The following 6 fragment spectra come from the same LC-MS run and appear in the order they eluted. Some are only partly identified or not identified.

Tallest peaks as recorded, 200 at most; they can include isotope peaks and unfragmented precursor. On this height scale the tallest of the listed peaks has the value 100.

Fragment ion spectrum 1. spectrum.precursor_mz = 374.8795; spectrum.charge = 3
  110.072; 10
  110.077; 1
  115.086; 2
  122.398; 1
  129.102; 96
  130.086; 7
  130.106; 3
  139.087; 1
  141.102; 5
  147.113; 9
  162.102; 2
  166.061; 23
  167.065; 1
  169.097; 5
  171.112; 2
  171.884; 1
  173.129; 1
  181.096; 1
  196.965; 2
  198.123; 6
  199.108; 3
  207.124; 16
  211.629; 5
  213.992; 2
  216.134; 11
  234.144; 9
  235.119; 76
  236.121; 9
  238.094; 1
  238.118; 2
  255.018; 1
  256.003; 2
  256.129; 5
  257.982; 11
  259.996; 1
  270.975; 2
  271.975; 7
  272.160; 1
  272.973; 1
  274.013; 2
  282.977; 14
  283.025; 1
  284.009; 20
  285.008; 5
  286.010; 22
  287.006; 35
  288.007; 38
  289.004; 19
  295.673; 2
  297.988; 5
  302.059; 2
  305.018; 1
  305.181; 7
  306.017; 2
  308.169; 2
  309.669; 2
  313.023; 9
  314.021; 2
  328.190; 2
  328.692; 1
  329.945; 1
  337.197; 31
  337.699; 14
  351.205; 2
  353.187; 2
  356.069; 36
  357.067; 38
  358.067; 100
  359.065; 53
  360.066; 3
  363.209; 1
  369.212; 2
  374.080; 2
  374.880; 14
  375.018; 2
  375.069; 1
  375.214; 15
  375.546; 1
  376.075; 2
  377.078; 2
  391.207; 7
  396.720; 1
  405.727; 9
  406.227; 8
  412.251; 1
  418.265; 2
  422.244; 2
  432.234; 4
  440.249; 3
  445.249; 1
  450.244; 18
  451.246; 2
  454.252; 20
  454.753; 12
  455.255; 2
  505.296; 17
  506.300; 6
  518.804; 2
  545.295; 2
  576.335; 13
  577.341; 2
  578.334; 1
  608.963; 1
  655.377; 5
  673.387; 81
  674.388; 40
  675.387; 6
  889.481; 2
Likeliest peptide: SKPHPASLASK
Reliability: 99%
Formula: C49H83N15O15
Backbone bonds with an ion: 9 of 10
Peaks accounted for:
mz,ion
147.113,y1
234.144,y2
305.181,y3
418.265,y4
505.296,y5
576.335,y6
673.387,y7
337.197,y7++
405.727,y8++
454.252,y9++
216.134,b2
450.244,b4
309.669,b6++
353.187,b7++
889.481,b9
445.249,b9++
129.102,y1-H2O
130.086,y1-NH3
655.377,y7-H2O
328.190,y7-H2O++
396.720,y8-H2O++
198.123,b2-H2O
199.108,b2-NH3
432.234,b4-H2O
374.880,precursor+++
238.118,int PAS-H2O
256.129,int PAS
272.160,int ASL
369.212,int PASL
440.249,int PASLA
110.072,Imm-H
130.106,y1-H2O 13C
328.692,y7-H2O++ 13C
337.699,y7++ 13C
375.214,precursor+++ 13C
375.546,precursor+++ 13C2
406.227,y8++ 13C
451.246,b4 13C
454.753,y9++ 13C
455.255,y9++ 13C2
506.300,y5 13C
577.341,y6 13C
674.388,y7 13C
675.387,y7 13C2

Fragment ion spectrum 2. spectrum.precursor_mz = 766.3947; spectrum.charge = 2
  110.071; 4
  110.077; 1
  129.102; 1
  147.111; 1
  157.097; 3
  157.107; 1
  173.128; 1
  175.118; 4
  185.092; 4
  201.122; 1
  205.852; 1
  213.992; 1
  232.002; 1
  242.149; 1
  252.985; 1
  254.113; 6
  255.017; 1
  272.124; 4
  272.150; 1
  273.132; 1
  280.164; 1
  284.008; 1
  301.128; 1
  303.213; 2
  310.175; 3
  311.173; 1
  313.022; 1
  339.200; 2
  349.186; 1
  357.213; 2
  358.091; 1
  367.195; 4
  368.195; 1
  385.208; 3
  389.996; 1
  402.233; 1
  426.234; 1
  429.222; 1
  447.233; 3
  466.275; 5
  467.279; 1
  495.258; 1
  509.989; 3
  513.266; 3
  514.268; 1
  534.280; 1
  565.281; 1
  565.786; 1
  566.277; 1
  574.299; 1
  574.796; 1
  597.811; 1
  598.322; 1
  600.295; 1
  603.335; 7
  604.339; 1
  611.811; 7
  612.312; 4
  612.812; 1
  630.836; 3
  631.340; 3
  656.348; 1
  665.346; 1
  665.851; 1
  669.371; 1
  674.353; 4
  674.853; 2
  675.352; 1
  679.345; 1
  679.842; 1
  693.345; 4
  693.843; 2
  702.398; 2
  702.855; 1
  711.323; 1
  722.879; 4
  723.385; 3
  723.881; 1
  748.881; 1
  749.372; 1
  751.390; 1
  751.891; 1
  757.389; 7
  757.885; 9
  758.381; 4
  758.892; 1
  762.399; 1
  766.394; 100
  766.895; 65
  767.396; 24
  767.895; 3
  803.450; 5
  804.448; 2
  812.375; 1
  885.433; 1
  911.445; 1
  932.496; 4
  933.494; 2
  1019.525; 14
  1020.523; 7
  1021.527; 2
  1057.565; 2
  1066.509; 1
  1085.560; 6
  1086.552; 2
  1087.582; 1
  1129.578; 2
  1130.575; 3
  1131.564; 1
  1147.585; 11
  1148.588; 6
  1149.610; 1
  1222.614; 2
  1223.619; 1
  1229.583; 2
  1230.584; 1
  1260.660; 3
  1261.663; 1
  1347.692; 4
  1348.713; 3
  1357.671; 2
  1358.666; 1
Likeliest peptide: SPSLQSETVHYKR
Reliability: 99%
Formula: C66H106N20O22
Backbone bonds with an ion: 12 of 12
Peaks accounted for:
mz,ion
175.118,y1
303.213,y2
466.275,y3
603.335,y4
702.398,y5
803.450,y6
402.233,y6++
932.496,y7
1019.525,y8
1147.585,y9
574.299,y9++
1260.660,y10
630.836,y10++
1347.692,y11
674.353,y11++
722.879,y12++
185.092,b2
272.124,b3
385.208,b4
513.266,b5
600.295,b6
1066.509,b10
1229.583,b11
1357.671,b12
679.345,b12++
157.107,y1-H2O
1129.578,y9-H2O
565.786,y9-NH3++
665.346,y11-H2O++
254.113,b3-H2O
367.195,b4-H2O
495.258,b5-H2O
711.323,b7-H2O
812.375,b8-H2O
911.445,b9-H2O
157.097,a2
357.213,a4
757.389,precursor-H2O++
757.885,precursor-NH3++
766.394,precursor++
173.128,int SL-CO
201.122,int SL
242.149,int LQ
273.132,int HY-CO
301.128,int HY
426.234,int PSLQ
429.222,int HYK
110.071,Imm-H
368.195,b4-H2O 13C
467.279,y3 13C
514.268,b5 13C
574.796,y9++ 13C
604.339,y4 13C
631.340,y10++ 13C
665.851,y11-H2O++ 13C
674.853,y11++ 13C
675.352,y11++ 13C2
679.842,b12++ 13C
723.385,y12++ 13C
723.881,y12++ 13C2
758.381,precursor-NH3++ 13C
766.895,precursor++ 13C
767.396,precursor++ 13C2
767.895,precursor++ 13C3
804.448,y6 13C
933.494,y7 13C
1020.523,y8 13C
1021.527,y8 13C2
1148.588,y9 13C
1230.584,b11 13C
1261.663,y10 13C
1358.666,b12 13C

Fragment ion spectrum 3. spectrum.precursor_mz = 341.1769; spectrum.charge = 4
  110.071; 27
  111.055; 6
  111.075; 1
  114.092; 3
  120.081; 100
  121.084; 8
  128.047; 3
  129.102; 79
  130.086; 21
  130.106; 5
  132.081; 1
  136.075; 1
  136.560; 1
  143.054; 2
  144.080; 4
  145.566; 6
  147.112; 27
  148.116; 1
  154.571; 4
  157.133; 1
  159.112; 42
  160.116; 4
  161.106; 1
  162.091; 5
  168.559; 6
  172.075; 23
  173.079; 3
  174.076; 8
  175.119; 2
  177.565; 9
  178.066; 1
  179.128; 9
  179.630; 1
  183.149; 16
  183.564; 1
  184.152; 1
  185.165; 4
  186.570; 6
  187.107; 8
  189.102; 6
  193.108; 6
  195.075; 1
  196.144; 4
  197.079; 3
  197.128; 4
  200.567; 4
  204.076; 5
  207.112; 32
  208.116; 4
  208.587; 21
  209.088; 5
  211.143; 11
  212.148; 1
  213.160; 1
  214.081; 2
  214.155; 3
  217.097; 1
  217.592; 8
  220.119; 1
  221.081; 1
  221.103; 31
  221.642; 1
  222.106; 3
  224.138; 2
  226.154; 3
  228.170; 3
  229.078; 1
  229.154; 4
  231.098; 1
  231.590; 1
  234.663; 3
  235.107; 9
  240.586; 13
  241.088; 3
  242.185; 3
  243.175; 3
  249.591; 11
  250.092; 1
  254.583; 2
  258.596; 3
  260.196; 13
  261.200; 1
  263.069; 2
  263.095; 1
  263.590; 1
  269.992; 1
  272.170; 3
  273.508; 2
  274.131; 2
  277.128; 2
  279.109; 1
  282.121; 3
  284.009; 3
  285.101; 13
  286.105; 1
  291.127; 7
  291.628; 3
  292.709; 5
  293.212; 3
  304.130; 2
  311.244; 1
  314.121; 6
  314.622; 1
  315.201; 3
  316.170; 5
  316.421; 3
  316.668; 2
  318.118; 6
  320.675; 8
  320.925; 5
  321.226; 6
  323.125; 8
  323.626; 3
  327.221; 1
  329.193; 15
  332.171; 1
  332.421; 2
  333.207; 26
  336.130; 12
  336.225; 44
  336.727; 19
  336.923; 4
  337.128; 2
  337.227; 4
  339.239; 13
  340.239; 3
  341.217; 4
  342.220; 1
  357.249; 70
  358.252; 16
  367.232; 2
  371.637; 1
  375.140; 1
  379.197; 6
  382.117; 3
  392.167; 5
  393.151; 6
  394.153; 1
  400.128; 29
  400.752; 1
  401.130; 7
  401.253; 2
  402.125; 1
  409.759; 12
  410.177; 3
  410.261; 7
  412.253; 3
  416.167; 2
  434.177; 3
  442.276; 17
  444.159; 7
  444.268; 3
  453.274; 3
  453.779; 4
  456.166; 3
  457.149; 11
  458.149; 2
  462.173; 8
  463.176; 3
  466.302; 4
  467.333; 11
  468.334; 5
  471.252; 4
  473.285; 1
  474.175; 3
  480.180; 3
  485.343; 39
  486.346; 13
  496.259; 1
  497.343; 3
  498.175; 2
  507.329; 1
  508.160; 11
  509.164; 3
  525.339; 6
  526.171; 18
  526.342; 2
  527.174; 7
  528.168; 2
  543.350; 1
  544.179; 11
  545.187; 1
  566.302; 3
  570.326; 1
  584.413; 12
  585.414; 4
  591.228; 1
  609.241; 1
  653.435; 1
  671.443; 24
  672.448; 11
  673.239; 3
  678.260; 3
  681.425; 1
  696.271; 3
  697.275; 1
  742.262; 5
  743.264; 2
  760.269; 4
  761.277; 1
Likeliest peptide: HM(+15.99)DGSFSVKPLK
Reliability: 99%
Formula: C60H96N16O18S
Backbone bonds with an ion: 10 of 11
Peaks accounted for:
mz,ion
147.112,y1
260.196,y2
357.249,y3
179.128,y3++
485.343,y4
243.175,y4++
584.413,y5
292.709,y5++
671.443,y6
336.225,y6++
409.759,y7++
273.508,y7+++
453.274,y8++
285.101,b2
143.054,b2++
400.128,b3
200.567,b3++
457.149,b4
229.078,b4++
544.179,b5
129.102,y1-H2O
130.086,y1-NH3
242.185,y2-H2O
339.239,y3-H2O
467.333,y4-H2O
234.663,y4-NH3++
653.435,y6-H2O
327.221,y6-H2O++
400.752,y7-H2O++
444.268,y8-H2O++
221.103,b2-CH4SO
336.130,b3-CH4SO
382.117,b3-H2O
393.151,b4-CH4SO
480.180,b5-CH4SO
526.171,b5-H2O
263.590,b5-H2O++
673.239,b6-H2O
760.269,b7-H2O
336.923,precursor-NH3++++
159.112,int SV-CO
183.149,int PL-CO
187.107,int SV
207.112,int SF-CO
211.143,int PL
217.097,int SF-H2O
226.154,int KP
228.170,int VK
235.107,int SF
263.069,int M(+15.99)D
315.201,int SVK
412.253,int SVKP
110.071,Imm-H
120.081,Imm-F
111.075,Imm-H 13C
121.084,Imm-F 13C
130.106,y1-H2O 13C
148.116,y1 13C
160.116,int SV-CO 13C
179.630,y3++ 13C
184.152,int PL-CO 13C
208.116,int SF-CO 13C
212.148,int PL 13C
222.106,b2-CH4SO 13C
261.200,y2 13C
286.105,b2 13C
293.212,y5++ 13C
336.727,y6++ 13C
337.227,y6++ 13C2
340.239,y3-H2O 13C
358.252,y3 13C
394.153,b4-CH4SO 13C
401.130,b3 13C
410.261,y7++ 13C
458.149,b4 13C
468.334,y4-H2O 13C
486.346,y4 13C
527.174,b5-H2O 13C
545.187,b5 13C
585.414,y5 13C
672.448,y6 13C
761.277,b7-H2O 13C

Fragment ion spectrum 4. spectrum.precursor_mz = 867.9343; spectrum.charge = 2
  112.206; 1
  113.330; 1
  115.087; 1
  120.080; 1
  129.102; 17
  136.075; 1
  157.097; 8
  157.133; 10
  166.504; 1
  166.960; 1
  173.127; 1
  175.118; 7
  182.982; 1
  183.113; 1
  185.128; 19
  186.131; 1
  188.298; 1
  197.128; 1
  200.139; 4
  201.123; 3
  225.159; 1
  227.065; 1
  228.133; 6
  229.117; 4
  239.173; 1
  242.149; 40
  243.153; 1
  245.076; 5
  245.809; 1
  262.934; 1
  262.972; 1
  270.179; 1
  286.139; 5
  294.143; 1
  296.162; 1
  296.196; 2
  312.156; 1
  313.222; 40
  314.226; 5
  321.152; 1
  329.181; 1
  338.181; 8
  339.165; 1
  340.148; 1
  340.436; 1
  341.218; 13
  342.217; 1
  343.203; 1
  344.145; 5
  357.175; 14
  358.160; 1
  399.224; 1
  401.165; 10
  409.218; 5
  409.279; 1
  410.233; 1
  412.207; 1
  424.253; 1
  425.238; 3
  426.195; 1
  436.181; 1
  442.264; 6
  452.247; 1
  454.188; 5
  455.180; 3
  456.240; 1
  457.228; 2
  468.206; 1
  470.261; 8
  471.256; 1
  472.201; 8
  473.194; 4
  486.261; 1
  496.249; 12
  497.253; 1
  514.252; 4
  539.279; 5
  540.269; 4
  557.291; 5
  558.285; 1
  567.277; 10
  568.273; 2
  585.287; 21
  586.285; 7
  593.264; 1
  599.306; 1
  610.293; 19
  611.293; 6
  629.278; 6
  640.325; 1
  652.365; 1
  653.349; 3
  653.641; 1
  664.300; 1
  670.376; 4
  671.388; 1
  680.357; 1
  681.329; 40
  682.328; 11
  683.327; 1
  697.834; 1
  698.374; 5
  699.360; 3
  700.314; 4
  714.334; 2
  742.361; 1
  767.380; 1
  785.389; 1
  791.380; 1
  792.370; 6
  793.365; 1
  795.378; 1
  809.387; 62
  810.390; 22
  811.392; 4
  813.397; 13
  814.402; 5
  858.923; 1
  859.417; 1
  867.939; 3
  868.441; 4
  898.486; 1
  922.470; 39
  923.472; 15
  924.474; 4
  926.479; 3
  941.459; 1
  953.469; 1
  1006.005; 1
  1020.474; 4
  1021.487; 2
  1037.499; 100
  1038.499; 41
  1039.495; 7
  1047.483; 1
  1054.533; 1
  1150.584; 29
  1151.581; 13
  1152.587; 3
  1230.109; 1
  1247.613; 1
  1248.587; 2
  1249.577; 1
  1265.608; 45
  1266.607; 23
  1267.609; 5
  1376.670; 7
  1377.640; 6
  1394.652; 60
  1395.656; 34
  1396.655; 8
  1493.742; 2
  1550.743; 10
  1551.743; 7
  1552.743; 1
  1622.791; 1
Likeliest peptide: IAGVEDIDIQANSAYR
Reliability: 99%
Formula: C74H119N21O27
Backbone bonds with an ion: 14 of 15
Peaks accounted for:
mz,ion
175.118,y1
338.181,y2
409.218,y3
496.249,y4
610.293,y5
681.329,y6
809.387,y7
922.470,y8
1037.499,y9
1150.584,y10
1265.608,y11
1394.652,y12
697.834,y12++
1550.743,y14
185.128,b2
242.149,b3
341.218,b4
470.261,b5
585.287,b6
698.374,b7
813.397,b8
926.479,b9
1054.533,b10
321.152,y2-NH3
593.264,y5-NH3
664.300,y6-NH3
791.380,y7-H2O
1020.474,y9-NH3
1248.587,y11-NH3
452.247,b5-H2O
567.277,b6-H2O
680.357,b7-H2O
157.133,a2
313.222,a4
442.264,a5
557.291,a6
670.376,a7
898.486,a9
858.923,precursor-H2O++
859.417,precursor-NH3++
867.939,precursor++
129.102,int GV-CO
157.097,int GV
201.123,int VE-CO
227.065,int ED-H2O
228.133,int AGV
229.117,int VE
245.076,int ED
286.139,int GVE
340.148,int EDI-H2O
344.145,int VED
357.175,int DIQ
358.160,int EDI
401.165,int GVED
436.181,int NSAY
457.228,int VEDI
136.075,Imm-Y
186.131,b2 13C
243.153,b3 13C
314.226,a4 13C
342.217,b4 13C
497.253,y4 13C
586.285,b6 13C
611.293,y5 13C
682.328,y6 13C
683.327,y6 13C2
810.390,y7 13C
811.392,y7 13C2
814.402,b8 13C
868.441,precursor++ 13C
923.472,y8 13C
924.474,y8 13C2
1038.499,y9 13C
1039.495,y9 13C2
1151.581,y10 13C
1152.587,y10 13C2
1266.607,y11 13C
1267.609,y11 13C2
1395.656,y12 13C
1396.655,y12 13C2
1551.743,y14 13C
1552.743,y14 13C2

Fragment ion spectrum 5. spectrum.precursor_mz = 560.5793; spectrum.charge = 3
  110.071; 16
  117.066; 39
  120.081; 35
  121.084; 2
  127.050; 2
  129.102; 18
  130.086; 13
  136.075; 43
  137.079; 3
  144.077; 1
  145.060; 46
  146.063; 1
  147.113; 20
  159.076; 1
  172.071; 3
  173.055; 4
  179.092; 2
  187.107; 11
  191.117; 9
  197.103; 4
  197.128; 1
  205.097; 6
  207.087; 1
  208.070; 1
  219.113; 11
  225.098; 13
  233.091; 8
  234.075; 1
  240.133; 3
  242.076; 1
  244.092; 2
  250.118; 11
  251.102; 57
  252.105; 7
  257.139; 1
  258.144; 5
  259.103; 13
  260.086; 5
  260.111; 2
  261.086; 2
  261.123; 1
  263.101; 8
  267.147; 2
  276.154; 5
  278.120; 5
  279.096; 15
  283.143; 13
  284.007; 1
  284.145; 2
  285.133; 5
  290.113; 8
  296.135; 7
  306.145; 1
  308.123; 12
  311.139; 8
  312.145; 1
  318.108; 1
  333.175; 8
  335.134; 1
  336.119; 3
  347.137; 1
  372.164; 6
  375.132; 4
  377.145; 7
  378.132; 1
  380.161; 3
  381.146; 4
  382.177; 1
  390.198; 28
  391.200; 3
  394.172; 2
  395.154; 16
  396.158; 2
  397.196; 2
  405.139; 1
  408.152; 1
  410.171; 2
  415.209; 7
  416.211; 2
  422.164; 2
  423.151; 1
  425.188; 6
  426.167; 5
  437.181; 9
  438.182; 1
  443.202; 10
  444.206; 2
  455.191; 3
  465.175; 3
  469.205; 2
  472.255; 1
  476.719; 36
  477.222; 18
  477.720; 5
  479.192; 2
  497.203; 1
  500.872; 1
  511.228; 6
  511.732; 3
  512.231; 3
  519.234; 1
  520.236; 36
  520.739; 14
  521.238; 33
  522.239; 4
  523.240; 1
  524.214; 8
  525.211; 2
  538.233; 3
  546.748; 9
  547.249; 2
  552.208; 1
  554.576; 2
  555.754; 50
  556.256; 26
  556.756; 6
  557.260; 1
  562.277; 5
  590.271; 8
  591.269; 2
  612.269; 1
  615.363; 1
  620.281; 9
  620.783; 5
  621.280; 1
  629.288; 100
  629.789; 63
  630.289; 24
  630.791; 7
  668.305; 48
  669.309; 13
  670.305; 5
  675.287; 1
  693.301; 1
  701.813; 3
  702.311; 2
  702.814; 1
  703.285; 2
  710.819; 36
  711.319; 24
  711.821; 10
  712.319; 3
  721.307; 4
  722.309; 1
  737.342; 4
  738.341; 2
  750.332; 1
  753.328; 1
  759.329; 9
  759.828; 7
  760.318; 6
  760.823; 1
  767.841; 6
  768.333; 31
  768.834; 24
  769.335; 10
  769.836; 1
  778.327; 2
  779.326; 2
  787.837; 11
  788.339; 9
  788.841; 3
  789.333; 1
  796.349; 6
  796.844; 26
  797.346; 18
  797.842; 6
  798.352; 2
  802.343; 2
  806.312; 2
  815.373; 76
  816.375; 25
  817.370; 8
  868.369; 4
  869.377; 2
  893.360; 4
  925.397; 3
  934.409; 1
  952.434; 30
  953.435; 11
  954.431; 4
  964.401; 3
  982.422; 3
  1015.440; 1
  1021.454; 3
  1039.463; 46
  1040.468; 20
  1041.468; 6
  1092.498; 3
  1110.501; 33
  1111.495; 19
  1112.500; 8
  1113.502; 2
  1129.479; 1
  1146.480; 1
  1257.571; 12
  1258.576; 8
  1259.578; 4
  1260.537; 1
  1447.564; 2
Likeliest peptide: SGN(+0.98)YFASHFFMGGEK
Reliability: 45%
Not ruled out: SGNYFASHFFMGGEK with an M+1 precursor (45%)
Deamidation and a 13C precursor both add about 1 Da.
Peaks accounted for, taking the likeliest candidate:
mz,ion
147.113,y1
276.154,y2
333.175,y3
390.198,y4
261.123,y5++
668.305,y6
815.373,y7
952.434,y8
476.719,y8++
1039.463,y9
520.236,y9++
1110.501,y10
555.754,y10++
1257.571,y11
629.288,y11++
710.819,y12++
768.333,y13++
796.844,y14++
145.060,b2
260.086,b3
423.151,b4
129.102,y1-H2O
130.086,y1-NH3
258.144,y2-H2O
1021.454,y9-H2O
511.228,y9-H2O++
1092.498,y10-H2O
546.748,y10-H2O++
620.281,y11-H2O++
701.813,y12-H2O++
759.329,y13-H2O++
787.837,y14-H2O++
127.050,b2-H2O
242.076,b3-H2O
405.139,b4-H2O
552.208,b5-H2O
117.066,a2
395.154,a4
554.576,precursor-H2O+++
159.076,int AS
173.055,int GN(+0.98)
191.117,int FA-CO
197.103,int SH-CO
207.087,int SH-H2O
219.113,int FA
225.098,int SH
244.092,int GGE
251.102,int N(+0.98)Y-CO
257.139,int HF-CO
279.096,int N(+0.98)Y
283.143,int YF-CO
285.133,int HF
296.135,int ASH
306.145,int FAS
311.139,int YF
336.119,int GN(+0.98)Y
372.164,int SHF
375.132,int MGGE
382.177,int YFA
426.167,int N(+0.98)YF
443.202,int FASH
469.205,int YFAS
497.203,int N(+0.98)YFA
519.234,int SHFF
110.071,Imm-H
120.081,Imm-F
136.075,Imm-Y
121.084,Imm-F 13C
137.079,Imm-Y 13C
146.063,b2 13C
252.105,int N(+0.98)Y-CO 13C
284.145,int YF-CO 13C
312.145,int YF 13C
391.200,y4 13C
396.158,a4 13C
444.206,int FASH 13C
477.222,y8++ 13C
477.720,y8++ 13C2
511.732,y9-H2O++ 13C
512.231,y9-H2O++ 13C2
520.739,y9++ 13C
547.249,y10-H2O++ 13C
556.256,y10++ 13C
556.756,y10++ 13C2
557.260,y10++ 13C3
620.783,y11-H2O++ 13C
621.280,y11-H2O++ 13C2
629.789,y11++ 13C
630.289,y11++ 13C2
630.791,y11++ 13C3
669.309,y6 13C
702.311,y12-H2O++ 13C
702.814,y12-H2O++ 13C2
711.319,y12++ 13C
711.821,y12++ 13C2
712.319,y12++ 13C3
759.828,y13-H2O++ 13C
768.834,y13++ 13C
769.335,y13++ 13C2
769.836,y13++ 13C3
788.339,y14-H2O++ 13C
788.841,y14-H2O++ 13C2
797.346,y14++ 13C
797.842,y14++ 13C2
816.375,y7 13C
953.435,y8 13C
954.431,y8 13C2
1040.468,y9 13C
1041.468,y9 13C2
1111.495,y10 13C
1112.500,y10 13C2
1113.502,y10 13C3
1258.576,y11 13C
1259.578,y11 13C2

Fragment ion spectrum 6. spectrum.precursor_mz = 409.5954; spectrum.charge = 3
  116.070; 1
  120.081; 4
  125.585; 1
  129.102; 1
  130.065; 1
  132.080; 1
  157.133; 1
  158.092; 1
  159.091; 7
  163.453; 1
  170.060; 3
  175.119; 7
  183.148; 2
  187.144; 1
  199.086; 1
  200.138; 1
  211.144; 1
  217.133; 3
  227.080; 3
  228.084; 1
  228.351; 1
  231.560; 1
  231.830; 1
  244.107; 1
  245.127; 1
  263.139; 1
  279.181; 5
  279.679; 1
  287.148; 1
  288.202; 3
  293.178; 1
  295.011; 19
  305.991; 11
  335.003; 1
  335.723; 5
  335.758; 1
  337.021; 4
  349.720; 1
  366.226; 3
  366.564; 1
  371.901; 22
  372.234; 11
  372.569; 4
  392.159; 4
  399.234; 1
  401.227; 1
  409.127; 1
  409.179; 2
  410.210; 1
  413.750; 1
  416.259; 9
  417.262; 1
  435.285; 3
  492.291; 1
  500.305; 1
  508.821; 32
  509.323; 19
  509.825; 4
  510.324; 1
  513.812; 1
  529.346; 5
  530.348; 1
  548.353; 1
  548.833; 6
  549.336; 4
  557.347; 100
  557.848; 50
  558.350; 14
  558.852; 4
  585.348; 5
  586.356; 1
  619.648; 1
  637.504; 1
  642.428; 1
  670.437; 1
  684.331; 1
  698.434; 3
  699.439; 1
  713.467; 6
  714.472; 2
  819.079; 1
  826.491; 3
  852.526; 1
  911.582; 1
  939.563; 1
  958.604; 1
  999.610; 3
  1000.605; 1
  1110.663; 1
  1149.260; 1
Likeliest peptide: LPFRALLQIR
Reliability: 99%
Formula: C58H99N17O12
Backbone bonds with an ion: 9 of 9
Peaks accounted for:
mz,ion
175.119,y1
288.202,y2
416.259,y3
529.346,y4
642.428,y5
713.467,y6
435.285,y7++
508.821,y8++
557.347,y9++
371.901,y9+++
211.144,b2
585.348,b5
293.178,b5++
698.434,b6
349.720,b6++
158.092,y1-NH3
399.234,y3-NH3
999.610,y8-NH3
500.305,y8-NH3++
548.833,y9-NH3++
183.148,a2
670.437,a6
217.133,int PF-CO
245.127,int PF
401.227,int PFR
120.081,Imm-F
372.234,y9+++ 13C
372.569,y9+++ 13C2
417.262,y3 13C
509.323,y8++ 13C
509.825,y8++ 13C2
510.324,y8++ 13C3
530.348,y4 13C
549.336,y9-NH3++ 13C
557.848,y9++ 13C
558.350,y9++ 13C2
558.852,y9++ 13C3
586.356,b5 13C
699.439,b6 13C
714.472,y6 13C

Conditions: The sample material stems from Homo sapiens. The protein sample was treated with trypsin for digestion. Fragmentation by HCD.